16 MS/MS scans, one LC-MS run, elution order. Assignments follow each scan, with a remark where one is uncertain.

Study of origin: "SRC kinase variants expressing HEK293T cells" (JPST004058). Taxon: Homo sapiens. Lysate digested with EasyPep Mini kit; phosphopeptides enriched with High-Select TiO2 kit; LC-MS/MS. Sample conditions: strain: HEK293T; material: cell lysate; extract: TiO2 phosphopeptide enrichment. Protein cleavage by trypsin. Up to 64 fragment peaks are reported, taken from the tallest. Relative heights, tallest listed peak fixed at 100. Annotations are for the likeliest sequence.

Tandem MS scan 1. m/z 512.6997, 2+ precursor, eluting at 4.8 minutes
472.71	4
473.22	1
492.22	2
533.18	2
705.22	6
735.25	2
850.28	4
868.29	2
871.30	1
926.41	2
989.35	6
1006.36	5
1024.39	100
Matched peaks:
533.18	y3
705.22	y5
492.22	b4
735.25	b5
850.28	b6
1024.39	parent
Leading candidate: YRGDY[Phospho]DR (0.90)

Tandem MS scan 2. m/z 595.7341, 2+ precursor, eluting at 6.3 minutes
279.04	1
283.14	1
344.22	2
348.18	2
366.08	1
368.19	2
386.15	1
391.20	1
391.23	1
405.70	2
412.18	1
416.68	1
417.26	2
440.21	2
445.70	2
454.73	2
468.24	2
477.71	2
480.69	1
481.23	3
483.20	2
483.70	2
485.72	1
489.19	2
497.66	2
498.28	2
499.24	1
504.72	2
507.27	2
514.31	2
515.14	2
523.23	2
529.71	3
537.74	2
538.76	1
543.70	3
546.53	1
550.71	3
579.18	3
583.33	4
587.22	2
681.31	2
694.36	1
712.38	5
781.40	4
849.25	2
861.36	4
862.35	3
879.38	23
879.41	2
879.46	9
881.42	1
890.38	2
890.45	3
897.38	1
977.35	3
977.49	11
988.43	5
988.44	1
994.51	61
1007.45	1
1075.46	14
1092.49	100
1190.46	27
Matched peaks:
417.26	y3
514.31	y4
681.31	y5
977.35	y7
583.33	y5-H3PO4
712.38	y6-H3PO4
879.38	y7-H3PO4
529.71	y8-H2O++
283.14	b3-H3PO4
412.18	b4-H3PO4
579.18	b5-H3PO4
587.22	parent-NH3++
1190.46	parent
Leading candidate: NVS[Phospho]ES[Phospho]PNRK (0.90)

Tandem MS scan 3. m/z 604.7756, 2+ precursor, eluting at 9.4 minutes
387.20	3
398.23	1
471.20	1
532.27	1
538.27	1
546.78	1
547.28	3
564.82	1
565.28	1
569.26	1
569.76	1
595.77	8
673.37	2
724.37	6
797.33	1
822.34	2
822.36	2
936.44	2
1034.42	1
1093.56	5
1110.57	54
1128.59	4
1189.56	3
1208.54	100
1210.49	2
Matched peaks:
387.20	y3
797.33	y6
471.20	y8++
569.26	y10++
822.34	b8
1034.42	b10
724.37	b8-H3PO4
936.44	b10-H3PO4
595.77	parent-H2O++
1208.54	parent
569.76	y10++ isotope
Leading candidate: APVSGSRS[Phospho]PDR (0.75) or APVSGS[Phospho]RSPDR (0.15)
These differ only in where the modification sits.

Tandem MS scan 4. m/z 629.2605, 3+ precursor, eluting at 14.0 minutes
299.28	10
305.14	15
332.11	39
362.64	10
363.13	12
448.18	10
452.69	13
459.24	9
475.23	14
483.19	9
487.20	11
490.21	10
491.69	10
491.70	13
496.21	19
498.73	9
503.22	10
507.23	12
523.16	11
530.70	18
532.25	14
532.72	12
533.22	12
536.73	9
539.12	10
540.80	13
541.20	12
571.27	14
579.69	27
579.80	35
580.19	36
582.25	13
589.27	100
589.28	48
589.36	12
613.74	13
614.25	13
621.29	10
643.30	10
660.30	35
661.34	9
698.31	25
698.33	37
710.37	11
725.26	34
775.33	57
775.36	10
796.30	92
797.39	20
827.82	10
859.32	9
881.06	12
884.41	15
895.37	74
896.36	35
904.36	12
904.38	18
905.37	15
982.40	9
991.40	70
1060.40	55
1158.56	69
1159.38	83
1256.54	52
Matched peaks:
475.23	y4
532.25	y5
589.27	y6
660.30	y7
775.33	y8
904.38	y9
452.69	y9++
991.40	y10
496.21	y10++
725.26	b6
363.13	b6++
796.30	b7
895.37	b8
448.18	b8++
982.40	b9
491.70	b9++
613.74	b11++
827.82	b16++
487.20	y10-H2O++
536.73	y11-H2O++
698.33	b7-H3PO4
797.39	b8-H3PO4
884.41	b9-H3PO4
483.19	b9-NH3++
507.23	b10-H3PO4++
1256.54	b13-H3PO4
332.11	int(SED)
Leading candidate: S[Phospho]DSRAQAVSEDAGGNEGR (0.50) or SDS[Phospho]RAQAVSEDAGGNEGR (0.45)
These differ only in where the modification sits.

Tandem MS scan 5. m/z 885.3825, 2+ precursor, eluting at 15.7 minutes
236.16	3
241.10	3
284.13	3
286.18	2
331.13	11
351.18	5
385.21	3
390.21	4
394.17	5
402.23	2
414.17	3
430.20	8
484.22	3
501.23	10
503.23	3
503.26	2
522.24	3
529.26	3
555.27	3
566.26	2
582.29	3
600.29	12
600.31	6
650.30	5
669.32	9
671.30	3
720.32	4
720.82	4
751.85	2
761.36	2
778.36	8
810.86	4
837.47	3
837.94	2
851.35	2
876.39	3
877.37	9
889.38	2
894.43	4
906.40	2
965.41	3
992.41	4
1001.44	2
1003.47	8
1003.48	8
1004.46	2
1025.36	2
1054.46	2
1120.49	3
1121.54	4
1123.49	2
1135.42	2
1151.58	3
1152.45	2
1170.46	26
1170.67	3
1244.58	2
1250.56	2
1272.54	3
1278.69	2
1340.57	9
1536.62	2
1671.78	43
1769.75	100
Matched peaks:
394.17	y3
522.24	y4
650.30	y5
778.36	y6
906.40	y7
1003.47	y8
1170.46	y9
1340.57	y11
720.32	y12++
331.13	b3
430.20	b4
501.23	b5
600.29	b6
992.41	b9
1536.62	b13
889.38	y7-NH3
1152.45	y9-H2O
582.29	b6-H2O
669.32	b7-H3PO4
894.43	b9-H3PO4
876.39	parent-H2O++
1769.75	parent
385.21	int(DVAV)
720.82	y12++ isotope
Leading candidate: SQDVAVS[Phospho]PQQQQC[Carbamidomethyl]SK (0.99)

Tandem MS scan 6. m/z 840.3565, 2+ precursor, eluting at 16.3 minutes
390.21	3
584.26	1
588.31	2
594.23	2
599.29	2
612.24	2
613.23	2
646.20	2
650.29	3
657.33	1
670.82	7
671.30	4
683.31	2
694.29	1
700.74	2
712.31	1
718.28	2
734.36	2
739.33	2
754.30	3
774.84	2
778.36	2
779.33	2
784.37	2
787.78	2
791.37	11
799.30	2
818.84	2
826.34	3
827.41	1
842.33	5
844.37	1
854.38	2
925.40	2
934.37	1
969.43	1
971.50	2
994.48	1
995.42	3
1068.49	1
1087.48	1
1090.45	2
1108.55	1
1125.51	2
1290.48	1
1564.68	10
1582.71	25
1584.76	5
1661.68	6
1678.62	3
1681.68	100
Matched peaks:
390.21	y3
588.31	y5
854.38	y7
1068.49	y9
739.33	y13++
1564.68	y14
612.24	b6
826.34	b8
925.40	b9
1290.48	b12
657.33	y6-H3PO4
594.23	b6-H2O
694.29	b7-NH3
791.37	parent-H3PO4++
Leading candidate: DSSGQHVDVS[Phospho]PTSQR (0.98)

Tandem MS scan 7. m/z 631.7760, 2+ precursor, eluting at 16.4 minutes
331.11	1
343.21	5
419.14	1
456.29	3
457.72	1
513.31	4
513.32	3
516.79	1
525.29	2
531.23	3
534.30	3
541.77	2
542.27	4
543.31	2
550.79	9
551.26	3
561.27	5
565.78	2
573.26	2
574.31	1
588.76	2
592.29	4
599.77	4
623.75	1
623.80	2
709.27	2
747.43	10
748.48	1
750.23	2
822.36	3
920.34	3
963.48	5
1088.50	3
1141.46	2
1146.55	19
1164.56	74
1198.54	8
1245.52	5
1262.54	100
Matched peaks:
343.21	y3
456.29	y4
513.31	y5
747.43	y7
457.72	y8++
531.23	y9++
750.23	b6
920.34	b8
963.48	y9-H3PO4
331.11	b3-H2O
709.27	b7-H3PO4
822.36	b8-H3PO4
599.77	parent-CH4SO++
1262.54	parent
Leading candidate: SNM[Oxidation]S[Phospho]PHGLPAR (0.90)

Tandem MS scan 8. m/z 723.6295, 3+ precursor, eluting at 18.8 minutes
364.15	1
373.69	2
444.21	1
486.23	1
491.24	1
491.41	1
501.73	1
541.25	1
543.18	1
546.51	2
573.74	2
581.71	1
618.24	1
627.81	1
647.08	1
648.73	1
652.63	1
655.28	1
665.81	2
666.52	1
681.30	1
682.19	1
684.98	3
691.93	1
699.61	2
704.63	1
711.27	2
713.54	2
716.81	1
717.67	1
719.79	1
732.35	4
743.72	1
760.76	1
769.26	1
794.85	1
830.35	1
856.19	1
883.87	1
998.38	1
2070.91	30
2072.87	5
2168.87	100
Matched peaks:
732.35	y6
2168.87	parent
Leading candidate: T[Phospho]GSRPSS[Phospho]HGGGGPAAAEEEVR (0.15) or T[Phospho]GSRPS[Phospho]SHGGGGPAAAEEEVR (0.10) or TGS[Phospho]RPSS[Phospho]HGGGGPAAAEEEVR (0.10) or TGSRPS[Phospho]S[Phospho]HGGGGPAAAEEEVR (0.05)
These differ only in where the modification sits.

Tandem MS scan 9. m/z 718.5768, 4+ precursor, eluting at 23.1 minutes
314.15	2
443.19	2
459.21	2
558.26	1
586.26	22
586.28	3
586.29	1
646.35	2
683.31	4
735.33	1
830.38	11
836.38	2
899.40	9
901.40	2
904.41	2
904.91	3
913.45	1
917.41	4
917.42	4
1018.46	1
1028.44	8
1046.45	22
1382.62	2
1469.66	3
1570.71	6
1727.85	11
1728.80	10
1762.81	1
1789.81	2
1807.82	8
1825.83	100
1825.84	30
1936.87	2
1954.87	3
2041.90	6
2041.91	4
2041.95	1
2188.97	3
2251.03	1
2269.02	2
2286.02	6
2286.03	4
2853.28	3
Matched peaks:
646.35	y6
1382.62	y12
1469.66	y13
735.33	y13++
1570.71	y14
836.38	y15++
1728.80	y16
1825.83	y17
1954.87	y18
2041.91	y19
2188.97	y20
2286.03	y21
586.26	b6
683.31	b7
830.38	b8
917.41	b9
459.21	b9++
1046.45	b10
1727.85	y17-H3PO4
1807.82	y17-H2O
904.41	y17-H2O++
904.91	y17-NH3++
1936.87	y18-H2O
2269.02	y21-NH3
899.40	b9-H2O
1028.44	b10-H2O
558.26	a6
1018.46	a10
Leading candidate: RGEGDAPFSEPGTTSTQRPSS[Phospho]PETATK (0.65) or RGEGDAPFSEPGTTSTQRPS[Phospho]SPETATK (0.10)
These differ only in where the modification sits.

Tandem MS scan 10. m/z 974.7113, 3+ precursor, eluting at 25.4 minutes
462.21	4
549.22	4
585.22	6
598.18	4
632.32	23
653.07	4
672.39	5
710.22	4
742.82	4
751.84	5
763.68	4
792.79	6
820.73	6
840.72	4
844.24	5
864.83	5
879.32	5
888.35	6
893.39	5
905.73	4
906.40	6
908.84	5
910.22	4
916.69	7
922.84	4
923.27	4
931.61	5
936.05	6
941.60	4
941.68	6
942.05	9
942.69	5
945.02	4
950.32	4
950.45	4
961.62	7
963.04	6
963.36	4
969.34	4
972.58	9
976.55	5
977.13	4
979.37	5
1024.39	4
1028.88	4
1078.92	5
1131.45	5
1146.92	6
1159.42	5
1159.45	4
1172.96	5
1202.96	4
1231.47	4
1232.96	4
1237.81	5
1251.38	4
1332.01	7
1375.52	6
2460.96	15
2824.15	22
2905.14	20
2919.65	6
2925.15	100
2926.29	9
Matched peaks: no assignments
Leading candidate: unknown

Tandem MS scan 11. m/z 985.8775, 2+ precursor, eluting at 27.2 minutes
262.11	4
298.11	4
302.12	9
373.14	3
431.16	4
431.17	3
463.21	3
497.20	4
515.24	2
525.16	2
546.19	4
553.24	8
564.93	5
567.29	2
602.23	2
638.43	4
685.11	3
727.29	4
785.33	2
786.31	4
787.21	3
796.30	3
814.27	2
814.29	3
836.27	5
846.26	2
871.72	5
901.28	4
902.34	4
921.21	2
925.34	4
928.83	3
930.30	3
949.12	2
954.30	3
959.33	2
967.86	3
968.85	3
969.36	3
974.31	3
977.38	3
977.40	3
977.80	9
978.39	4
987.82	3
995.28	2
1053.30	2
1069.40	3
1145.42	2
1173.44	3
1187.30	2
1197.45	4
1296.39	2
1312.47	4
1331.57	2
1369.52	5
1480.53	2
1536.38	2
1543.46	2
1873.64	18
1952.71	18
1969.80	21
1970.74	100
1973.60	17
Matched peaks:
567.29	y4
925.34	y6
1069.40	y8
1197.45	y10
1312.47	y11
1369.52	y12
814.29	y14++
602.23	b6
902.34	b10
1480.53	y13-H2O
977.38	parent-NH3++
Leading candidate: QTGGEEGDGASGY[Phospho]DAYWK (0.80) or QTGGEEGDGASGYDAY[Phospho]WK (0.10)
These differ only in where the modification sits.

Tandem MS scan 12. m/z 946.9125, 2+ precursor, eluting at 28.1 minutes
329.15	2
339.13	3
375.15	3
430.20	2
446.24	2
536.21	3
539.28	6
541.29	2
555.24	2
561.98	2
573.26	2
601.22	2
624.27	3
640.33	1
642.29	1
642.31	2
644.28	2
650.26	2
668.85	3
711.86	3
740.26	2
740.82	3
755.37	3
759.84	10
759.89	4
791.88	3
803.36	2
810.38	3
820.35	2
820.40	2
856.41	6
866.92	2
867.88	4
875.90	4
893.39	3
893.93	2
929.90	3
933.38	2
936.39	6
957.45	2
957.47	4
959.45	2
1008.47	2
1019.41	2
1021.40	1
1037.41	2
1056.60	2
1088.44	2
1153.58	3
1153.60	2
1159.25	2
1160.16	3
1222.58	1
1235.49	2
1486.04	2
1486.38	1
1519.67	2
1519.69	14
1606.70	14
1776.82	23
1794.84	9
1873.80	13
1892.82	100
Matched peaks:
539.28	y5
640.33	y6
856.41	y8
957.45	y9
1153.58	y11
759.84	y14++
803.36	y15++
867.88	y16++
375.15	b4
573.26	b6
740.26	b7
1037.41	b10
1222.58	y12-H3PO4
555.24	b6-H2O
1019.41	b10-H2O
1235.49	b12-H2O
1892.82	parent
Leading candidate: SAESPTS[Phospho]PVTSETGSTFK (0.95)

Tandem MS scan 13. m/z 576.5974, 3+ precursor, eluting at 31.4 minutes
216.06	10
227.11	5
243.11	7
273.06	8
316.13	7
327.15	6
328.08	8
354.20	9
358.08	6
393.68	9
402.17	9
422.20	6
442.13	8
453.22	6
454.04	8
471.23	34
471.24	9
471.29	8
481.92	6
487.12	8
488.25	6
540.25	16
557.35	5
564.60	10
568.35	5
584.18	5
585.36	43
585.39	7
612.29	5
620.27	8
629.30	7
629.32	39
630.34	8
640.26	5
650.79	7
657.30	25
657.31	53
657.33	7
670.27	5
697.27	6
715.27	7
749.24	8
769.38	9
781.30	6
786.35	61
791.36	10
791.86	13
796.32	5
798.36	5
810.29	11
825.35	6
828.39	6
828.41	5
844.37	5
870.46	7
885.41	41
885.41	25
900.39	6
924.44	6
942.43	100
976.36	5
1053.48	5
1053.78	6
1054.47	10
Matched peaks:
585.36	y5
828.39	y6
885.41	y7
942.43	y8
471.23	b5
657.31	b6
786.35	b7
393.68	b7++
422.20	b8++
900.39	b9
924.44	y8-H2O
1053.48	y9-H2O
620.27	y10-H2O++
453.22	b5-H2O
825.35	b8-H2O
629.32	a6
316.13	int(WE)
358.08	int(GGY[Phospho])
487.12	int(EGGY[Phospho])
Leading candidate: RGEAGWEGGY[Phospho]PEIVK (0.90)

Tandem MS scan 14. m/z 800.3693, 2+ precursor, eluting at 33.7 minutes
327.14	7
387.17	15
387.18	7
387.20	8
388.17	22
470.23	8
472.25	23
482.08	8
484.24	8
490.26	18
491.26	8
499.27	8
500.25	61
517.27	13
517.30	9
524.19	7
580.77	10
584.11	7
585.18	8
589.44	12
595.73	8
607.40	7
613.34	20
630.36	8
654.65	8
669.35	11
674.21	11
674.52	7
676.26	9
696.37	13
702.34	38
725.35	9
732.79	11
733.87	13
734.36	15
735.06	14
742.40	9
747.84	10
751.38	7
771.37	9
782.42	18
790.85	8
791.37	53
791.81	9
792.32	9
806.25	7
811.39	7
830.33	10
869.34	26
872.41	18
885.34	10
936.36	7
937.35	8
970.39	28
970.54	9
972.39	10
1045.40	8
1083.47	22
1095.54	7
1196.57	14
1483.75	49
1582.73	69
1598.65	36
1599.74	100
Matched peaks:
490.26	y6
702.34	y8
869.34	y9
970.39	y10
1083.47	y11
1196.57	y12
517.27	b4
630.36	b5
472.25	y6-H2O
771.37	y9-H3PO4
872.41	y10-H3PO4
387.17	b3-NH3
499.27	b4-H2O
500.25	b4-NH3
613.34	b5-NH3
751.38	parent-H3PO4++
791.37	parent-H2O++
1599.74	parent
Leading candidate: QQFILTS[Phospho]PDGAGTGK (0.90)

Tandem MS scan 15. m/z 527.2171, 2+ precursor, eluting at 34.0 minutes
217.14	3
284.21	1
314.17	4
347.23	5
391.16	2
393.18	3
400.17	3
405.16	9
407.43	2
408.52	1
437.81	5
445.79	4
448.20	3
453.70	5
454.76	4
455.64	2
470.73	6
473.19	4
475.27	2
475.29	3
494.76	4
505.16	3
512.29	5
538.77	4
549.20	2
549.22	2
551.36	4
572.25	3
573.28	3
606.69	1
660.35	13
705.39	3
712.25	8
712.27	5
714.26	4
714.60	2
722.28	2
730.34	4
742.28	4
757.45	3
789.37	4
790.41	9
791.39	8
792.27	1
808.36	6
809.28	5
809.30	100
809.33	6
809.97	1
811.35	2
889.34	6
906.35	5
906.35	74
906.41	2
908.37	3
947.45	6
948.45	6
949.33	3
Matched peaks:
549.20	y3
712.25	y4
809.30	y5
405.16	y5++
906.35	y6
792.27	y5-NH3
889.34	y6-NH3
Leading candidate: FPPYY[Phospho]MR (0.90) or FPPY[Phospho]YMR (0.05)
These differ only in where the modification sits.

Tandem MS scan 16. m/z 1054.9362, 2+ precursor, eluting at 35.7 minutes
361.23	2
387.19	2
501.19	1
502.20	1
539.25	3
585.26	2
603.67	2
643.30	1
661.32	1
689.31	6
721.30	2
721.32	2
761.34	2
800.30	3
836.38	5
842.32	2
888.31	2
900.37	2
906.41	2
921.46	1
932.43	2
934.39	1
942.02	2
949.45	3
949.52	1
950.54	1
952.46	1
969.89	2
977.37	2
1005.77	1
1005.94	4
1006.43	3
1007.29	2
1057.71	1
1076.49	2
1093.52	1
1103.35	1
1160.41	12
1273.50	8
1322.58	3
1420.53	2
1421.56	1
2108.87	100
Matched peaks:
1160.41	y10
1273.50	y11
1420.53	y12
689.31	b7
836.38	b8
949.45	b9
1093.52	b11
1322.58	y12-H3PO4
501.19	b5-H2O
932.43	b9-NH3
1076.49	b11-NH3
921.46	a9
1005.94	parent-H3PO4++
2108.87	parent
387.19	int(SEGI)
Leading candidate: SSQSEGIFLGSES[Phospho]DEDSVR (0.30) or SSQSEGIFLGSESDEDS[Phospho]VR (0.25)
These differ only in where the modification sits.